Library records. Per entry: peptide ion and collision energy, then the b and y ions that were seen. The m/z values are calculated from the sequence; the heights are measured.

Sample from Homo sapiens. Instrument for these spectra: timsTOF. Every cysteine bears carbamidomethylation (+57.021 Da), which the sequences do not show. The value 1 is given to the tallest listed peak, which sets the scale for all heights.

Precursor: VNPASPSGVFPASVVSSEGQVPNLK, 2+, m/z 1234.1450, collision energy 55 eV
1511.806[0.343] [y15]
1058.548[0.322] [y10]
956.484[0.329] [b10]
809.415[0.064] [b9]
755.441[0.336] [y7]
710.347[0.428] [b8]
570.361[0.193] [y5]
566.293[0.457] [b6]
471.293[1.000] [y4]
469.241[0.507] [b5]
382.208[0.357] [b4]
374.240[0.229] [y3]

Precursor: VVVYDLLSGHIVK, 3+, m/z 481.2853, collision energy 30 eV
1144.636[0.186] [y10]
981.573[0.657] [y9]
946.524[0.392] [b9]
866.546[1.000] [y8]
753.462[0.196] [y7]
640.378[0.921] [y6]
622.356[0.980] [y11++]
553.346[0.833] [y5]
496.324[0.304] [y4]
298.213[0.441] [b3]

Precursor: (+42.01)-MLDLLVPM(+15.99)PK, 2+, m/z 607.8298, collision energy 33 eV
928.517[0.615] [y8]
813.490[0.371] [y7]
700.406[0.944] [y6]
628.337[0.245] [b5]
587.322[1.000] [y5]
515.253[0.378] [b4]
488.254[0.070] [y4]
402.169[0.378] [b3]

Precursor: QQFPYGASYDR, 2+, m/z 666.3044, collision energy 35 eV
1075.484[0.451] [y9]
928.416[0.303] [y8]
831.363[1.000] [y7]
668.300[0.705] [y6]
611.278[0.524] [y5]
540.241[0.926] [y4]
404.193[0.582] [b3]

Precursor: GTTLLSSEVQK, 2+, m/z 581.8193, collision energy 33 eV
1004.562[0.314] [y9]
903.515[0.330] [y8]
790.430[0.638] [y7]
677.346[1.000] [y6]
590.314[0.410] [y5]
486.292[0.059] [b5]
374.240[0.394] [y3]

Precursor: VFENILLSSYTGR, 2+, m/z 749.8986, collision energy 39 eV
896.484[1.000] [y8]
783.400[0.814] [y7]
716.398[0.129] [b6]
670.315[0.786] [y6]
603.314[0.743] [b5]
490.230[0.514] [b4]
376.187[0.843] [b3]

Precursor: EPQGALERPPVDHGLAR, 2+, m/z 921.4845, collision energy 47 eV
1289.648[0.374] [b12]
1117.623[0.333] [y10]
961.521[0.636] [y9]
881.448[0.475] [b8]
596.304[0.909] [b6]
553.320[0.959] [y5]
483.220[1.000] [b5]

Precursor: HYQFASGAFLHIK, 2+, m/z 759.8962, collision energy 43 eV
1381.726[0.420] [y12]
1218.663[0.387] [y11]
1122.537[0.560] [b10]
1090.604[0.467] [y10]
1009.453[0.947] [b9]
943.536[0.487] [y9]
872.499[0.420] [y8]
862.384[0.380] [b8]
791.347[0.347] [b7]
785.467[0.340] [y7]
734.326[0.160] [b6]
728.445[0.080] [y6]
657.408[0.487] [y5]
647.294[1.000] [b5]
576.257[0.460] [b4]
510.340[0.447] [y4]
429.188[0.373] [b3]
397.256[0.407] [y3]
301.130[0.887] [b2]
260.197[0.473] [y2]

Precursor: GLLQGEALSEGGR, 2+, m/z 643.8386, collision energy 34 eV
1003.480[0.526] [y10]
875.422[1.000] [y9]
818.400[0.401] [y8]
689.358[0.349] [y7]
669.357[0.382] [b7]
618.321[0.540] [y6]
598.320[0.546] [b6]
505.237[0.362] [y5]
412.255[0.619] [b4]
289.162[0.631] [y3]